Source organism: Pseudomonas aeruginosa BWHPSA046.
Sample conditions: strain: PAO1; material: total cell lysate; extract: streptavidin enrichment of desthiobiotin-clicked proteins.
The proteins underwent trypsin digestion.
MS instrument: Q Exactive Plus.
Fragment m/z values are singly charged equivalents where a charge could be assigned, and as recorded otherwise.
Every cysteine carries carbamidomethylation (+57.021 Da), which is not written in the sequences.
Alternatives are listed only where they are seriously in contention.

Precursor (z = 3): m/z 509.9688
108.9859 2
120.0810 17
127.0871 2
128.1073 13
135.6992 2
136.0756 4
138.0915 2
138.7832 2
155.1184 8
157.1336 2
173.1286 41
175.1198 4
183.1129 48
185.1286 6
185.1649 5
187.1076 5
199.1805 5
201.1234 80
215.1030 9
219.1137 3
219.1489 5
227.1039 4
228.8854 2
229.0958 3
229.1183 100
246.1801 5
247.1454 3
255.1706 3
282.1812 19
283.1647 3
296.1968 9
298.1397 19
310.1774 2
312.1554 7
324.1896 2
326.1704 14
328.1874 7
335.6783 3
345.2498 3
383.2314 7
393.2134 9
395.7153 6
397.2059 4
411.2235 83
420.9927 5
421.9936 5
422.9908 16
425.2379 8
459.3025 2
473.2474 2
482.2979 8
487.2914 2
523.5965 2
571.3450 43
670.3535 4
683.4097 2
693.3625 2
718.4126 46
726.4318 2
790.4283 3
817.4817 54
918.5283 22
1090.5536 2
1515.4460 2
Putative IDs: not identified
Measured neutral mass: 1526.885 Da